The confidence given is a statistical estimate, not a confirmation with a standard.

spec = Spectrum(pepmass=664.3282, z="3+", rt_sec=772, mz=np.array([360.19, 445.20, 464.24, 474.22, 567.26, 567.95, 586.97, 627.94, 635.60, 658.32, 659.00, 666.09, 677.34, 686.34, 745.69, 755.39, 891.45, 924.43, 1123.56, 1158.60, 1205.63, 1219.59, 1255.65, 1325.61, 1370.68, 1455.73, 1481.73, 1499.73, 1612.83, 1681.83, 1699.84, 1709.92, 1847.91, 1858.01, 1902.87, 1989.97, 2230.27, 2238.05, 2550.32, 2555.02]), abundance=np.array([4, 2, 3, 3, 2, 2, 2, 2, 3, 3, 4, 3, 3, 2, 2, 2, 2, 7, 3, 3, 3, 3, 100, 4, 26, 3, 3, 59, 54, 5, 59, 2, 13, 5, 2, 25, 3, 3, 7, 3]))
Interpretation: SGFSLEDPQTHANRIYR (confidence 0.90)
Theoretical neutral mass: 1989.9657 Da
Mass error: -1.5 ppm
Explained intensity: 72%
Bonds covered: 6 of 16
Taxon: Mus musculus
Neutral mass: 1989.963 Da
Fragment annotation: precursor-H2O^3+ = 658.32, y11-NH3^2+ = 677.34, y9 = 1158.60, y10 = 1255.65, y11 = 1370.68, y12-H2O = 1481.73, y12 = 1499.73, y13 = 1612.83, y14-H2O = 1681.83, y14 = 1699.84

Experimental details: Source species: Mus musculus. Keep in mind that nobody digested this sample with a protease before measuring it. Spectra were acquired on timsTOF Pro.